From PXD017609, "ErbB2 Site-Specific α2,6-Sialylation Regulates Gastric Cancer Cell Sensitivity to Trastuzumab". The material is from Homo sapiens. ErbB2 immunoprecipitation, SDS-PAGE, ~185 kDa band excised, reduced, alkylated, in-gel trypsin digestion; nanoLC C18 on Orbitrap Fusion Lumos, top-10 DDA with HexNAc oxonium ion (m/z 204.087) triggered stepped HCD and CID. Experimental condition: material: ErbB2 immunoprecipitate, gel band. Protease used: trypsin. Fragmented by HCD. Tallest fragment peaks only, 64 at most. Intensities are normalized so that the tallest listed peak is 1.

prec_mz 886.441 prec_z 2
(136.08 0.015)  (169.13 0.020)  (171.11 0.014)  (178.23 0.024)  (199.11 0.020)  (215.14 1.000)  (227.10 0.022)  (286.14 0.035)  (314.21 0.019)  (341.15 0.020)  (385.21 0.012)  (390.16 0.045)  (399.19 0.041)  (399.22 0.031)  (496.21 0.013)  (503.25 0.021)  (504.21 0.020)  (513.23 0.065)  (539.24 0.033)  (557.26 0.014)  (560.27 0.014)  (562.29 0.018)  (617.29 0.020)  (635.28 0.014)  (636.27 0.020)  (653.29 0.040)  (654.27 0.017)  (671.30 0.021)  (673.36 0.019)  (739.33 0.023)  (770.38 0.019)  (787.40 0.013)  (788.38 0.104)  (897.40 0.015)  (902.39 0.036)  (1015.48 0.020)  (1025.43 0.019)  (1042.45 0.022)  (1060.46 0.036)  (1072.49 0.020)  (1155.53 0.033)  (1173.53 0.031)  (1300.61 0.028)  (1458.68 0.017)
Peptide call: GTPTAENPEYLGLDVPV
Estimated confidence: 0.90
Molecular formula: C79H122N18O28; Calculated monoisotopic mass: 1770.8676 Da; Matched intensity: 81%; Cleavages seen: 7 of 16; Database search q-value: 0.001
Labelled peaks: 215.14 (y2+), 314.21 (y3+), 557.26 (b6+), 671.30 (b7+), 897.40 (b9+), 1060.46 (b10+), 1173.53 (b11+), 1458.68 (b14+), 539.24 (b6-H2O+), 653.29 (b7-H2O+), 654.27 (b7-NH3+), 1042.45 (b10-H2O+), 1155.53 (b11-H2O+), 171.11 (int. LG), 199.11 (int. TP), 227.10 (int. PE), 286.14 (int. GLD), 341.15 (int. ENP), 385.21 (int. GLDV), 390.16 (int. PEY), 399.19 (int. PTAE), 399.22 (int. LGLD), 503.25 (int. PEYL), 504.21 (int. NPEY), 513.23 (int. PTAEN), 560.27 (int. PEYLG), 673.36 (int. PEYLGL), 136.08 (imm(Y))